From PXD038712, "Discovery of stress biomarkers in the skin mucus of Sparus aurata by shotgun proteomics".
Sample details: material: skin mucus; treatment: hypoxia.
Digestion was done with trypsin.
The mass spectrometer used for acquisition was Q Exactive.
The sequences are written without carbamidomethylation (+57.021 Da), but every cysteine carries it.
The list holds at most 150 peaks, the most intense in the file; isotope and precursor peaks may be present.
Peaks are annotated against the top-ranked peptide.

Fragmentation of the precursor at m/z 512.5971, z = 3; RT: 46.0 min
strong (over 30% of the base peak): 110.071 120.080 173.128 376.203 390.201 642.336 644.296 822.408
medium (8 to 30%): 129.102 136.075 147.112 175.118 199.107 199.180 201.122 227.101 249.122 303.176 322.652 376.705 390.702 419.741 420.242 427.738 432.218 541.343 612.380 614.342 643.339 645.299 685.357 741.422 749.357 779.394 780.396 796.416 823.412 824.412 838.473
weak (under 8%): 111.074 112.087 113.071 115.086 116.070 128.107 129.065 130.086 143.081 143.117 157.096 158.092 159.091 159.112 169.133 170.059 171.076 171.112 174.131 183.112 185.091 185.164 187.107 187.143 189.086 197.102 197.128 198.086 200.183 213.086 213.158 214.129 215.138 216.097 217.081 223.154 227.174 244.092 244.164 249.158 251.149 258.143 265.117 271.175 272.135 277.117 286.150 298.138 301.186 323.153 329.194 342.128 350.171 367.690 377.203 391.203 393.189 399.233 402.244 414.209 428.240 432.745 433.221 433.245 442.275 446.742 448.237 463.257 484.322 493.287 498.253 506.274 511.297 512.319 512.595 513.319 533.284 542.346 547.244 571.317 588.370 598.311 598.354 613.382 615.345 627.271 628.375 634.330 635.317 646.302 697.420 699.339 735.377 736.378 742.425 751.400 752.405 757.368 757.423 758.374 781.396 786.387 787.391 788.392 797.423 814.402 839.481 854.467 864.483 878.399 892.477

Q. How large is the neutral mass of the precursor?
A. The m/z less the proton mass (1.00728), all multiplied by 3, is 1534.769 Da.

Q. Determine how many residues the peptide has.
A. Residue count: 13.

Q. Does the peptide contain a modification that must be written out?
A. None to report.

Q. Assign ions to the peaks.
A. immonium H 110.071, immonium H iso1 111.074, immonium R-NH3 112.087, y(1)-NH3 158.092, y(1) 175.118, b(2)-NH3 197.102, b(2) 214.129, y(4)-H2O 2+ 265.117, y(2)-NH3 286.150, y(2) 303.176, y(5) 2+ 322.652, y(5) 2+ iso1 323.153, int(PDE) 342.128, b(7) 2+ 390.201, b(7) 2+ iso1 390.702, b(7) 2+ iso2 391.203, y(3)-H2O 414.209, y(3) 432.218, y(3) iso1 433.221, b(8) 2+ 446.742, b(5)-H2O 493.287, p 3+ 512.595, y(4) 547.244, a(6) 614.342, a(6) iso1 615.345, y(5)-NH3 627.271, b(6) 642.336, b(6) iso1 643.339, y(5) 644.296, y(5) iso1 645.299, y(5) iso2 646.302, a(7) 751.400, a(7) iso1 752.405, b(7) 779.394, b(7) iso1 780.396, b(7) iso2 781.396, a(8) 864.483, b(8) 892.477

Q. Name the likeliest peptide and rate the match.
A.
1) GRPVTMHIPDEQR | 99%
Probably co-isolated: SISTTMLNR [z=2] - b(2) 201.122, y(3) 402.244, y(4) 533.284, y(5) 634.330, y(6) 735.377, y(7) 822.408